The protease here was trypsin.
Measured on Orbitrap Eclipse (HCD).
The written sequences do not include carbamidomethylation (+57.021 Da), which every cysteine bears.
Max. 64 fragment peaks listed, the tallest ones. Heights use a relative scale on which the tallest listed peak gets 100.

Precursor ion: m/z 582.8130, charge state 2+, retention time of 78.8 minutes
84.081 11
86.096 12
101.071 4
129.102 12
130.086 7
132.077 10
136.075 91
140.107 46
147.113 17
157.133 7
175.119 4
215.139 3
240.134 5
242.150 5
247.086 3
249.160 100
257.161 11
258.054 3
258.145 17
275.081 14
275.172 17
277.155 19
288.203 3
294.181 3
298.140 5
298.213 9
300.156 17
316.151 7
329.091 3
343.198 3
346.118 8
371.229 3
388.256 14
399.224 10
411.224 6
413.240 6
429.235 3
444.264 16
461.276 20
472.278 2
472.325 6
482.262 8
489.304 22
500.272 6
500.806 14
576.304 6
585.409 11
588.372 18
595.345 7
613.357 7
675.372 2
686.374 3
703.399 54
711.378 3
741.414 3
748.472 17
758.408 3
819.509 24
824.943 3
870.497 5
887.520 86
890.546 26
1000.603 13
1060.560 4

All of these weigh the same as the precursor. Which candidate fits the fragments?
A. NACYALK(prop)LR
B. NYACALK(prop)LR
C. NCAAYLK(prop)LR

Answer: C, NCAAYLK(prop)LR. Matched ions (b and y): 6 for A, 6 for B and 9 for C.

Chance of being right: 0.90
Peaks accounted for: L/I immonium (86.096), Y immonium (136.075), y1 (175.119), a2 (247.086), b2-NH3 (258.054), b2 (275.081), y2 (288.203), b3-NH3 (329.091), b3 (346.118), internal-YLK(prop) (461.276), y3 (472.325), y4 (585.409), y5 (748.472), y6 (819.509), y7 (890.546)